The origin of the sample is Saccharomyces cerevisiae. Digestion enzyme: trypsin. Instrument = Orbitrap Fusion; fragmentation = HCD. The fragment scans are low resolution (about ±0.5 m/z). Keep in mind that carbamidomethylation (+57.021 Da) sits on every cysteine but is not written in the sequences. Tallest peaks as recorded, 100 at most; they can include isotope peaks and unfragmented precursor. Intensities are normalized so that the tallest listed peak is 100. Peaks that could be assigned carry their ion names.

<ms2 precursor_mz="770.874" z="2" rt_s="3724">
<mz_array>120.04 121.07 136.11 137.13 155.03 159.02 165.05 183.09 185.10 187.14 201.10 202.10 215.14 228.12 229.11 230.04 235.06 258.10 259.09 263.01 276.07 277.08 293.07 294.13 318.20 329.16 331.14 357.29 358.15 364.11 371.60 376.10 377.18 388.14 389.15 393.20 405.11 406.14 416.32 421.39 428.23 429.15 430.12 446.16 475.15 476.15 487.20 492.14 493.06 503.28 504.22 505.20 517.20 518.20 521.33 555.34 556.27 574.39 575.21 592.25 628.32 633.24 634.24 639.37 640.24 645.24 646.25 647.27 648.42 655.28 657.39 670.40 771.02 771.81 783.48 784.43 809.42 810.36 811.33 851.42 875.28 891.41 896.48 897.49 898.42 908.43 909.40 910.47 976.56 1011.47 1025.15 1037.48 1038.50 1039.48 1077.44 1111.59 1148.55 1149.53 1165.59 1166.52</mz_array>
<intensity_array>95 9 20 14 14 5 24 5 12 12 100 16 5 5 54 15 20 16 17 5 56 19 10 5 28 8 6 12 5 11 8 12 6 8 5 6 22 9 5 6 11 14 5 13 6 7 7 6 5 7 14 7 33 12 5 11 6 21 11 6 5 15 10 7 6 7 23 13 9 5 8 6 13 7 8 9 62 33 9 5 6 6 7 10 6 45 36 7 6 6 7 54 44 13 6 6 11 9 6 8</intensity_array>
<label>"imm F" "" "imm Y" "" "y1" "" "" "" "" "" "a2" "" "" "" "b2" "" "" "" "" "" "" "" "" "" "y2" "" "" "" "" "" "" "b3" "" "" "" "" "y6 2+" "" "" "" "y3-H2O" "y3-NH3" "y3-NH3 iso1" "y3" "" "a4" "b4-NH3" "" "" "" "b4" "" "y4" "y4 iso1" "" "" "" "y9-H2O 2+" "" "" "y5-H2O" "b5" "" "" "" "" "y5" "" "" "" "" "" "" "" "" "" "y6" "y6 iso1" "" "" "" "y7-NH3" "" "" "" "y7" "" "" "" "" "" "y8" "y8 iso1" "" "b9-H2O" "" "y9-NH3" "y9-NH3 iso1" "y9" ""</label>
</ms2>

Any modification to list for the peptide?
Yes, this peptide has a heavy SILAC label on K12.

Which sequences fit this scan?
DIFQEVYEAQYK[Label:13C(6)15N(2)]
Certainty: very strong

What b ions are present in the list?
b2, b3, b4 and b5.

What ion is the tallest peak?
The annotation at m/z 201.10 is a2, which stands for the first 2 residues (DI), charge 1+, minus CO.

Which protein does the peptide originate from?
Isocitrate dehydrogenase [NADP], mitochondrial (IDP1, P21954), residues 242 to 253.

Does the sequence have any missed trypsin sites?
No site was missed.